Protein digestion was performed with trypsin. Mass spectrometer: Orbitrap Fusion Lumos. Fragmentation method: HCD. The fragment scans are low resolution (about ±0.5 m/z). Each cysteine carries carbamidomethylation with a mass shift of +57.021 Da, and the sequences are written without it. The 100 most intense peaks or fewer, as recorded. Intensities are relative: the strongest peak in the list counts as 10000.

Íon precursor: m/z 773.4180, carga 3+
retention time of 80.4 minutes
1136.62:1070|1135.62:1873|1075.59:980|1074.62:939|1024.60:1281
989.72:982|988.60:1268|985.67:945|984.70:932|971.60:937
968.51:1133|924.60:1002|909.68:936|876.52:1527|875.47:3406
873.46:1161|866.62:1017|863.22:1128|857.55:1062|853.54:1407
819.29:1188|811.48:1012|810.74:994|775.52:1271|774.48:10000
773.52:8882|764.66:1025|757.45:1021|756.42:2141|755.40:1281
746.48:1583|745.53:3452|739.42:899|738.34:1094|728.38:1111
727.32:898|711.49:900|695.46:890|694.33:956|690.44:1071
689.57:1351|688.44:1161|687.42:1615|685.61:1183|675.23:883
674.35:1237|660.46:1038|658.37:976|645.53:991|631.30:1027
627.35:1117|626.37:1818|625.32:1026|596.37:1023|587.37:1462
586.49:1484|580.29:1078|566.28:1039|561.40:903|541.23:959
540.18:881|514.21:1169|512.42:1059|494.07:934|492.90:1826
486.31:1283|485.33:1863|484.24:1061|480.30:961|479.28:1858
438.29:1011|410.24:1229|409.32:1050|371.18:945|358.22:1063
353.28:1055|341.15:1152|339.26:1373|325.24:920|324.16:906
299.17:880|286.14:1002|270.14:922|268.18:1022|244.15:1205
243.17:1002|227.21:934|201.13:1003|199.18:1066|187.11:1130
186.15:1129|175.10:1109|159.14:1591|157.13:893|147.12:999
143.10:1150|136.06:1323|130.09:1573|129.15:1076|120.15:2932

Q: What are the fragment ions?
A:
175.10: y1
485.33: y4
243.17: y4²⁺
586.49: y5
687.42: y6
875.47: y8
438.29: y8²⁺
988.60: y9
1135.62: y10
187.11: b2
631.30: b7
857.55: b9
157.13: y1-H2O
270.14: b3-H2O
727.32: b8-NH3
159.14: a2
971.60: y9-NH3 or y18-H2O²⁺
120.15: F immonium
876.52: y8 13C
989.72: y9 13C
1136.62: y10 13C

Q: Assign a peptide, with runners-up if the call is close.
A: ADTATGNILLNVFLTSTTPVNR
Confidence in the match: 0.99
Other candidates: none in contention

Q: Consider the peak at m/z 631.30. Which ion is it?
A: The peak at m/z 631.30 is assigned to b7, which represents the first 7 residues (ADTATGN), charge 1+.

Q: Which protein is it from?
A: RanBD1 domain-containing protein (A0A913WWI5), residues 323 to 344.

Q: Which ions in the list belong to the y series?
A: y1, y4, y5, y6, y8, y9 and y10.

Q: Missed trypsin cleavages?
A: No, none.